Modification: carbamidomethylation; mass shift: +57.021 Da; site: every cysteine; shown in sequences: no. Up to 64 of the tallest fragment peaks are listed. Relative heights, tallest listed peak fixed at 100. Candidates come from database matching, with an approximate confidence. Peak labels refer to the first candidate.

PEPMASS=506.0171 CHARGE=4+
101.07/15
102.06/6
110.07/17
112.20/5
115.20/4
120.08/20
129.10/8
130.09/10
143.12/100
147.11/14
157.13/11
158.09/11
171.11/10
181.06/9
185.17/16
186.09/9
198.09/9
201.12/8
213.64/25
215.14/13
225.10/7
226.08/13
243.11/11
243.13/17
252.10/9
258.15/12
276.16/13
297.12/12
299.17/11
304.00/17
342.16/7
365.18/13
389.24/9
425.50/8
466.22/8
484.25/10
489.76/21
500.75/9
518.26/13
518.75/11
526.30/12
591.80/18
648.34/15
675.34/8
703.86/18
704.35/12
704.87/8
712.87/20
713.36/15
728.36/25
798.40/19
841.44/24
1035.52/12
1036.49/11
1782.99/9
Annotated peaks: {"147.11": "y1 +K", "276.16": "y2 +E", "389.24": "y3 +I", "526.30": "y4 +H", "728.36": "y6 +SD", "841.44": "y7 +L", "489.76": "y8++ +H", "1035.52": "y9 +G", "518.26": "y9++", "591.80": "y10++ +F", "648.34": "y11++ +L", "712.87": "y12++ +E", "171.11": "b2 +GI", "299.17": "b3 +Q", "484.25": "b5 +NA", "129.10": "y1-H2O", "130.09": "y1-NH3", "258.15": "y2-H2O", "703.86": "y12-H2O++", "704.35": "y12-NH3++", "143.12": "a2", "158.09": "NA-CO internal", "186.09": "NA internal", "201.12": "LS internal", "215.14": "IE-CO internal", "243.11": "QN internal", "243.13": "IE internal", "342.16": "FGH internal", "101.07": "imm Q", "102.06": "imm E", "110.07": "imm H", "120.08": "imm F"}
Plausible peptides:
- GIQNAIELFGHLSDHIEK, 99%
Modified residues: none; Theoretical neutral mass: 2020.0378 Da; Mass error: +0.7 ppm; Bond coverage: 14 of 17; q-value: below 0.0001; Measured neutral mass: 2020.039 Da; Stretches of unproven order: G1-I2, N4-A5, S13-D14

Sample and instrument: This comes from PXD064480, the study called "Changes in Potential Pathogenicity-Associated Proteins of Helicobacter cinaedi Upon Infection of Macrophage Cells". Organism(s): Helicobacter cinaedi CCUG 18818 = ATCC BAA-847. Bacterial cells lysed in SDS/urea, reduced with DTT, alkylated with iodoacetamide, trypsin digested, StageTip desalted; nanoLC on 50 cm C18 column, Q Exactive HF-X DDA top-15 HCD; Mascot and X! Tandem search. Conditions of this sample: strain: ATCC BAA-847. enzyme=trypsin.